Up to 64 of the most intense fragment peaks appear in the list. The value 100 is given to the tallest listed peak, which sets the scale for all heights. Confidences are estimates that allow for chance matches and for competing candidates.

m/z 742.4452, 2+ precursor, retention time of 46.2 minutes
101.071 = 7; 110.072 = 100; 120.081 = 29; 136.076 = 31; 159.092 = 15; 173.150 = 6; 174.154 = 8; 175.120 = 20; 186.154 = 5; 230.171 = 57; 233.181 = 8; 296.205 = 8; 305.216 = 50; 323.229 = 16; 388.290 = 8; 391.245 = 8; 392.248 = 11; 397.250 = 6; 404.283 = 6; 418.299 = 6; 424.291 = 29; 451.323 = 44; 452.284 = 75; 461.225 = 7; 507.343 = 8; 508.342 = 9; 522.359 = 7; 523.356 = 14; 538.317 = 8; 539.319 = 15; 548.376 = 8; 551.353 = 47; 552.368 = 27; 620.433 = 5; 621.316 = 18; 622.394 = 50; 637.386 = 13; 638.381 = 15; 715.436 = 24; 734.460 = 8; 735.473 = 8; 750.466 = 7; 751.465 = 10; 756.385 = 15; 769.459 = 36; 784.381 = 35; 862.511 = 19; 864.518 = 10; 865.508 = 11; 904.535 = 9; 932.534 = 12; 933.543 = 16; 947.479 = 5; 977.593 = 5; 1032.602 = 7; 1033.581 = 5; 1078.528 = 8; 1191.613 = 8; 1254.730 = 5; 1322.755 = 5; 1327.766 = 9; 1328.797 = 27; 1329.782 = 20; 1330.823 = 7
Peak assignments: 451.32: y1, 552.37: y2, 715.44: y3, 862.51: y4, 933.54: y5, 1032.60: y6, 452.28: b1, 551.35: b2, 622.39: b3, 769.46: b4, 932.53: b5, 1033.58: b6, 751.47: b4-H2O, 424.29: a1, 523.36: a2, 904.54: a5, 120.08: immonium F, 136.08: immonium Y, 305.22: intact tag
Match: (tmtpro)-FVAFYTK(tmtpro)
Match confidence: high
Mods: a TMTpro tag on the N-terminus and a TMTpro tag on K7; Intensity explained: 47%; Bonds covered: 6 of 6; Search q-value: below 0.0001; Protein: Apoptosis-inducing factor 3 (Aifm3, Q3TY86); Residues: 545-551

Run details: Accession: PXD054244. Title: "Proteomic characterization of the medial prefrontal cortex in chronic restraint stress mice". Origin (species): Mus musculus. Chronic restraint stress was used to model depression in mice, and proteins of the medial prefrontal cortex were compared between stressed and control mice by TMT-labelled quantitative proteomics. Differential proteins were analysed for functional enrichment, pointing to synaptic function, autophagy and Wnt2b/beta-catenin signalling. Sample details: material: medial prefrontal cortex. Proteolysis was carried out with trypsin. Recorded on Orbitrap Fusion Lumos.